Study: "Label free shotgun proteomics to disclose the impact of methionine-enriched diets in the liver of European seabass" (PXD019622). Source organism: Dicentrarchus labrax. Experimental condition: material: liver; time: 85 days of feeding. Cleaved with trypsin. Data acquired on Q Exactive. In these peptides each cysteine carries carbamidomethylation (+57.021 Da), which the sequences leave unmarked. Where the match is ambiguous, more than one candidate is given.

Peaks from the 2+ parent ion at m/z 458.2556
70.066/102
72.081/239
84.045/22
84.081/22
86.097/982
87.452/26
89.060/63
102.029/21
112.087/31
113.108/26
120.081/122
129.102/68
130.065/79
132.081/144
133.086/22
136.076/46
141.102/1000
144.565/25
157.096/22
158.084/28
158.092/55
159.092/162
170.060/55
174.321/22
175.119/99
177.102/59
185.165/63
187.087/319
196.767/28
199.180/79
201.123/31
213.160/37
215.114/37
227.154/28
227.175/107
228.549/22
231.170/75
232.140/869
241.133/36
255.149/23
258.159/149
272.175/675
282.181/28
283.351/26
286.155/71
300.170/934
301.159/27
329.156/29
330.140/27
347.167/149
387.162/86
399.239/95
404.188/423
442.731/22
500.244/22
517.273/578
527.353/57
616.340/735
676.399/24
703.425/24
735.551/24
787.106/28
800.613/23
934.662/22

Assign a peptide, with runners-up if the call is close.
LWVLGN[Deamidated]GR
Probability correct: 0.99
Competing matches: none

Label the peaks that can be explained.
72.081 -> immonium V | 86.097 -> immonium L/I | 112.087 -> immonium R-17 | 158.092 -> y1-17 | 159.092 -> immonium W | 175.119 -> y1 | 185.165 -> int(VL-28) | 213.160 -> int(VL) | 215.114 -> y2-17 | 232.140 -> y2 | 258.159 -> int(WV-28) | 272.175 -> a2 | 286.155 -> int(WV) | 300.170 -> b2 | 329.156 -> y3-18 | 330.140 -> y3-17 | 347.167 -> y3 | 387.162 -> y4-17 | 399.239 -> b3 | 404.188 -> y4 | 500.244 -> y5-17 | 517.273 -> y5 | 616.340 -> y6

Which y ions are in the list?
y1, y2, y3, y4, y5 and y6.